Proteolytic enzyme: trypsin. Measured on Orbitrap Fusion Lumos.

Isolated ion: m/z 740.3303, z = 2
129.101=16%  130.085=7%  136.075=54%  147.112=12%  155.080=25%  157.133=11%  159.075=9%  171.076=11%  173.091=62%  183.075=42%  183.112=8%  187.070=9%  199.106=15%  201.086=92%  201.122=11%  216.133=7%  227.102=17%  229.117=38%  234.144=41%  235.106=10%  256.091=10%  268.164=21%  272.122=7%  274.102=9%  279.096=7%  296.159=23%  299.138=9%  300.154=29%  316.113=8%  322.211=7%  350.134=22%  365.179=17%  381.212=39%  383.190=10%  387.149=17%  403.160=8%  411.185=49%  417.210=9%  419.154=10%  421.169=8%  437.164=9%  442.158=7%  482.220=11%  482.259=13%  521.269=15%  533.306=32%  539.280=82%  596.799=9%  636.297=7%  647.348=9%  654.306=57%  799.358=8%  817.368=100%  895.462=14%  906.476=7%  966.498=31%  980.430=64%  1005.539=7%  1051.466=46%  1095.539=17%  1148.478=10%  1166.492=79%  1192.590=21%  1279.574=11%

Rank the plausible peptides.
EAIDAYYDGTFSK
Chance of being right: 99%
Other candidates: none

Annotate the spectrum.
129.101 [y1-H2O], 130.085 [y1-NH3], 136.075 [imm. Y], 147.112 [y1], 159.075 [internal GT], 173.091 [a2], 183.075 [b2-H2O], 187.070 [internal DA], 201.086 [b2], 201.122 [internal ID-CO], 216.133 [y2-H2O], 229.117 [internal ID], 234.144 [y2], 235.106 [internal AY], 256.091 [internal DGT-H2O], 274.102 [internal DGT], 279.096 [internal YD], 296.159 [b3-H2O], 300.154 [internal AID], 350.134 [internal DAY], 381.212 [y3], 411.185 [b4-H2O], 421.169 [internal DGTF], 437.164 [internal YDGT], 442.158 [internal YYD], 482.220 [b5-H2O], 482.259 [y4], 521.269 [y5-H2O], 539.280 [y5], 636.297 [y6-H2O], 654.306 [y6], 799.358 [y7-H2O], 817.368 [y7], 980.430 [y8], 1051.466 [y9], 1148.478 [y10-H2O], 1166.492 [y10], 1279.574 [y11]

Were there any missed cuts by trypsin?
Zero missed sites.

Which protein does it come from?
Predicted collagenase (Porphyromonas type) MEROPS family U32 (Fjoh_0903, A5FLH8), residues 274 to 286.